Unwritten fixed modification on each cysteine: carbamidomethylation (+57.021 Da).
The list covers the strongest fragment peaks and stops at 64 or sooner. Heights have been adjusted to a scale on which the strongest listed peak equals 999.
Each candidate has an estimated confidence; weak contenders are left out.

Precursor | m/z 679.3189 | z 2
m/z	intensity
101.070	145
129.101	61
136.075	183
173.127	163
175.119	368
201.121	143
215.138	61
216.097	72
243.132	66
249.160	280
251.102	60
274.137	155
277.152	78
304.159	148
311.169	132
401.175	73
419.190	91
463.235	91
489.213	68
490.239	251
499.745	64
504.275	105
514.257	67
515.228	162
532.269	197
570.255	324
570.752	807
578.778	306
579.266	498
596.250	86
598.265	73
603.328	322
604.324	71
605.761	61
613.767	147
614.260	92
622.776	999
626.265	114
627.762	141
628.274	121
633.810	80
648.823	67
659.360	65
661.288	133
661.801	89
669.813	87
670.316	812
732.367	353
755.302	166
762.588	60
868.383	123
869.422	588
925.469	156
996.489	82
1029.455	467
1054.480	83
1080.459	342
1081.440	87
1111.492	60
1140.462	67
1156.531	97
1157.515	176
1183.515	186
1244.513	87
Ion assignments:
immonium Q 101.07
a2 173.13
y1 175.12
b2 201.12
int(EL-CO) 215.14
int(SQ) 216.10
int(EL) 243.13
y2 304.16
b3-H2O 311.17
b4 489.21
y3 490.24
y7^2 515.23
y8-H2O^2 570.26
y8-NH3^2 570.75
y8^2 579.27
y4 603.33
y9-H2O^2 613.77
y9-NH3^2 614.26
y9^2 622.78
b5 626.27
p-H2O^2 670.32
y5 732.37
b6 755.30
b7 868.38
y6 869.42
y7 1029.46
b8 1054.48
y8 1157.52
b9 1183.52
Top hit: LSQCHELWER
Probability: 0.99
Share of listed intensity explained: 67%
Bonds covered: 9 of 9
Measured neutral mass: 1356.623 Da
Stretches of unproven order: none

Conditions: Sample conditions: run type: standard. The fragments were produced by HCD. Material: synthetic peptides.